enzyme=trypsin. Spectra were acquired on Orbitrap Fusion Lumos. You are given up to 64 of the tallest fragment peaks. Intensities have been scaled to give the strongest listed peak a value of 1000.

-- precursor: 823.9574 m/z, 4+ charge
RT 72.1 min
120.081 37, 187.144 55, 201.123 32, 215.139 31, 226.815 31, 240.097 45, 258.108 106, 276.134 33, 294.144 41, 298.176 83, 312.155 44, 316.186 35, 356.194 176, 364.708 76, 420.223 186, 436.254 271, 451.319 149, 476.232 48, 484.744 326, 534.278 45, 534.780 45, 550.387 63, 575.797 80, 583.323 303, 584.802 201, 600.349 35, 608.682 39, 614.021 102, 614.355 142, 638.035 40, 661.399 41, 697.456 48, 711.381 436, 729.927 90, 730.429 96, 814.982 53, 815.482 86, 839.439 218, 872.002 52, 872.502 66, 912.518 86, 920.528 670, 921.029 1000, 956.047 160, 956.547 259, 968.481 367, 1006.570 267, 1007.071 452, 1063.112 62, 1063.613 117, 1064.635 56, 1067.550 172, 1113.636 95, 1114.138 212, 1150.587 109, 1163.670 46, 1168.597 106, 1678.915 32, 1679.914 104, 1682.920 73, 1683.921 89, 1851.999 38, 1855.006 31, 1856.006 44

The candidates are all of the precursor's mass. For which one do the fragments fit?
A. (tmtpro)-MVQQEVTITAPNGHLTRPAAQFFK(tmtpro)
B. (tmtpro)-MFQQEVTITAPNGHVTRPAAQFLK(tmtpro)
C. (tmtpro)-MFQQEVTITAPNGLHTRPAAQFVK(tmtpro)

Answer: C
Looking at matched b and y ions, we get 2 for A, 16 for B and 21 for C.

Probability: 99%
Peak assignments: 451.32: y1+ | 550.39: y2+ | 697.46: y3+ | 1064.64: y7+ | 661.40: y9++ | 729.93: y10++ | 814.98: y12++ | 872.00: y13++ | 920.53: y14++ | 614.02: y14+++ | 956.05: y15++ | 1006.57: y16++ | 1063.11: y17++ | 1113.64: y18++ | 436.25: b1+ | 583.32: b2+ | 711.38: b3+ | 839.44: b4+ | 968.48: b5+ | 1067.55: b6+ | 1168.60: b7+ | 1150.59: b7-H2O+ | 187.14: internal-TI-CO | 201.12: internal-VT | 215.14: internal-TI | 240.10: internal-QE-H2O | 258.11: internal-QE | 276.13: internal-FQ | 298.18: internal-TIT-H2O | 316.19: internal-TIT | 120.08: imm F | 614.36: y14+++ iso1 | 730.43: y10++ iso1 | 815.48: y12++ iso1 | 872.50: y13++ iso1 | 921.03: y14++ iso1 | 956.55: y15++ iso1 | 1007.07: y16++ iso1 | 1063.61: y17++ iso1 | 1114.14: y18++ iso1